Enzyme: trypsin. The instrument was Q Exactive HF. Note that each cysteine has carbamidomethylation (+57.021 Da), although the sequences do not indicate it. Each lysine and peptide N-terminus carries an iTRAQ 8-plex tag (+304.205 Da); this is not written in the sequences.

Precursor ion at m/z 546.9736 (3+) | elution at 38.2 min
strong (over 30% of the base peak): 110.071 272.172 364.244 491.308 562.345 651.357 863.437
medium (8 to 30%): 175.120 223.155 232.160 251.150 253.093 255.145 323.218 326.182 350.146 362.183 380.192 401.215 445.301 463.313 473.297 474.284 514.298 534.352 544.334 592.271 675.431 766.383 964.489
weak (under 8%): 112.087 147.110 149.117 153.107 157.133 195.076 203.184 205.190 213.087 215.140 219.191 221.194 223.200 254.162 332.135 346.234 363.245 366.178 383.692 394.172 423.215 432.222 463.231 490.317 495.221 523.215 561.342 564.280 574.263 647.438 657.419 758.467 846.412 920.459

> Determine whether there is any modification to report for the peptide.
No reportable modification.

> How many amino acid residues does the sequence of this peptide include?
Residue count: 12.

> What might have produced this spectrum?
{"SVAITPDHLEPR": "near certain"}

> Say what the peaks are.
[(110.071, "H immonium"), (112.087, "R-17 immonium"), (175.120, "y1"), (213.087, "internal PD"), (215.140, "internal IT"), (223.155, "internal HL-28"), (251.150, "internal HL"), (253.093, "internal DH"), (254.162, "y2-18"), (255.145, "y2-17"), (272.172, "y2"), (326.182, "y5^2+"), (350.146, "internal PDH"), (362.183, "internal HLE-18"), (366.178, "internal DHL"), (380.192, "internal HLE"), (383.692, "y6^2+"), (401.215, "y3"), (423.215, "y7-18^2+"), (432.222, "y7^2+"), (463.231, "internal PDHL"), (463.313, "a2"), (473.297, "b2-18"), (491.308, "b2"), (495.221, "internal DHLE"), (514.298, "y4"), (534.352, "a3"), (544.334, "b3-18"), (562.345, "b3"), (592.271, "internal PDHLE"), (647.438, "a4"), (651.357, "y5"), (657.419, "b4-18"), (675.431, "b4"), (758.467, "b5-18"), (766.383, "y6"), (846.412, "y7-17"), (863.437, "y7"), (964.489, "y8")]

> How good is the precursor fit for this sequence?
Expected m/z 546.9754; deviation -3.3 ppm.

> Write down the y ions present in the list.
y1, y2, y3, y4, y5, y6, y7 and y8.

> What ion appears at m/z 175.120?
You are looking at y1 at m/z 175.120, which corresponds to the last residue (R), charge 1+.